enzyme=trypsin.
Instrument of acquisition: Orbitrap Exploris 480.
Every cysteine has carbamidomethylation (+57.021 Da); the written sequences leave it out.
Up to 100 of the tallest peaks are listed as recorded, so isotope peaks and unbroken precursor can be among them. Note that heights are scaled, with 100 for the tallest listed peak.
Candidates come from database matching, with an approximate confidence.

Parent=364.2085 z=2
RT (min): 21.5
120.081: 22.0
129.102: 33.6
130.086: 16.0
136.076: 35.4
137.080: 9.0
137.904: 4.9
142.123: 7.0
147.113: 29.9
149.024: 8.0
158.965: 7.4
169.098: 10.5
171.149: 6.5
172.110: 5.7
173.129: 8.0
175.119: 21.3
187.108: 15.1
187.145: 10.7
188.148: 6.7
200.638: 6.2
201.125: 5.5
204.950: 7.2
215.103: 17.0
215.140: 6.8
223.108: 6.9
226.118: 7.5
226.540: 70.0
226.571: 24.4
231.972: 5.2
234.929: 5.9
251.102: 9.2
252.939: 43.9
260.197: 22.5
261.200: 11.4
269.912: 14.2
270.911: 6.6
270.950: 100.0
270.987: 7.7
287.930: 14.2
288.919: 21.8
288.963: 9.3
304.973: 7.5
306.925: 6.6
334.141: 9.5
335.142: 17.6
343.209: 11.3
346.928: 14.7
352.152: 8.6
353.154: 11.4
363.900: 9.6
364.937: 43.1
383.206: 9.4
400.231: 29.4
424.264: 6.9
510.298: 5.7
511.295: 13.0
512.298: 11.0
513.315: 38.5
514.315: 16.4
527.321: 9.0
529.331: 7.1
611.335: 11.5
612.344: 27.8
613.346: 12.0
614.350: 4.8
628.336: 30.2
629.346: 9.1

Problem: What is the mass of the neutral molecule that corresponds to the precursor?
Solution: 726.402 Da, which is the difference m/z − 1.00728 multiplied by 2.

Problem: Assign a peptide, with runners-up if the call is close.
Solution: VDLGPAR
Confidence: 99%

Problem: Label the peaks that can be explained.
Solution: 175.12 -> y1 | 343.21 -> y3 | 400.23 -> y4 | 513.32 -> y5 | 215.10 -> b2 | 383.21 -> y4-NH3 | 187.11 -> a2 | 514.32 -> y5+i